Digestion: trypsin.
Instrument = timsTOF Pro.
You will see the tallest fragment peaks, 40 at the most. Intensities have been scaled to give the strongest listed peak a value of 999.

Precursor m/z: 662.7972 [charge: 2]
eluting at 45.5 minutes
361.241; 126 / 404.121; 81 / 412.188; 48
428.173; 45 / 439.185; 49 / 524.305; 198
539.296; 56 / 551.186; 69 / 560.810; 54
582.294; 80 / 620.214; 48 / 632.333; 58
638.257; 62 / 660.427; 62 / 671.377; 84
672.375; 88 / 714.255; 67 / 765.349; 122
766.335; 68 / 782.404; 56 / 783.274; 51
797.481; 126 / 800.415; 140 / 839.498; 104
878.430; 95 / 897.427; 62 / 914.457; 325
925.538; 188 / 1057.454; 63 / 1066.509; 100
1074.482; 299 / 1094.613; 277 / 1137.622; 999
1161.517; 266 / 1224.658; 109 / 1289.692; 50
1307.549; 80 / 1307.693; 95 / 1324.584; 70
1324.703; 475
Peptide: YSC(+57.02)NEFYTLK (confidence 0.99)
Modified residues: carbamidomethylation on C3
Chemical formula: C60H85N13O19S
Monoisotopic mass: 1323.5805 Da
Precursor mass error: -0.5 ppm
Cleavages seen: 7 of 9
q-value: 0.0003
Precursor neutral mass: 1323.580 Da
Order not shown by the fragments: T8-K10
Assignments: y3 361.24 | C(+57.02)NE internal 404.12 | y4 524.31 | C(+57.02)NEF internal 551.19 | y5 671.38 | y6-H2O 782.40 | b6-H2O 783.27 | y6 800.42 | y7-NH3 897.43 | y7 914.46 | y8-NH3 1057.45 | y8 1074.48 | y9 1161.52 | p 1324.58